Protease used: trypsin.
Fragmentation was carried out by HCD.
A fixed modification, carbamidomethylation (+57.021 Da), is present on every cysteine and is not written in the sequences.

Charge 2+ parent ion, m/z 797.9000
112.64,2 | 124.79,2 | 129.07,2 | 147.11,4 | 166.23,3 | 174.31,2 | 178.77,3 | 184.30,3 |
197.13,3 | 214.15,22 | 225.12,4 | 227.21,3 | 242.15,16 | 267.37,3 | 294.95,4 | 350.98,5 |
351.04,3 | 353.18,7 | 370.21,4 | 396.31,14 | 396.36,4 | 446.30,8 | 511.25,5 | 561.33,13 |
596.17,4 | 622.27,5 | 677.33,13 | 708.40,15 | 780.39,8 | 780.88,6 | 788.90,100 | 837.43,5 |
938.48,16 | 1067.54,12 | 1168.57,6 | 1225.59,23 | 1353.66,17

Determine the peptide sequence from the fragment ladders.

A neutral mass of 1593.785 Da follows from the precursor at m/z 797.9000 with charge 2+.

y series from the C-terminal end, starting value H2O + H+ (19.018):
y1 147.11: +128.09 = K
y(n) 446.30: +299.19 = residues left unassigned
y(n) 561.33: +115.03 = a mass that would fit D
y(n) 708.40: +147.07 = F
y(n) 837.43: +129.03 = E
y(n) 938.48: +101.05 = T
y(n) 1067.54: +129.06 = E
y(n) 1168.57: +101.03 = T
y(n) 1225.59: +57.02 = G
y(n) 1353.66: +128.07 = Q
From the last y ion up to MH+: 241.13 = a gap that may be L/I + Q (this step gives no order)

b ions in order from the N-terminus, measured from a proton (1.007):
b2 242.15: +241.14 = a gap that may be L/I + Q (this step gives no order)
b3 370.21: +128.06 = Q

Together the steps give [241.14 Da]QGTETEF[115.03 Da][299.19 Da]K, with each open stretch written as its mass.

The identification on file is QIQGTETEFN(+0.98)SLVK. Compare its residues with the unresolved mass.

Gap 241.14 -> QI (241.143)
Gap 115.03 -> N(+0.98) (115.027)
Gap 299.19 -> SLV (299.185)
Its calculated mass is 1593.789 Da, and the precursor gives 1593.785.

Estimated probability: 99%
Matched peaks:
y1 147.11
y4 446.30
y5 561.33
y6 708.40
y7 837.43
y8 938.48
y9 1067.54
y10 1168.57
y11 1225.59
y12 1353.66
y12++ 677.33
b2 242.15
b3 370.21
b2-NH3 225.12
b3-NH3 353.18
b5-NH3 511.25
a2 214.15
precursor-H2O++ 788.90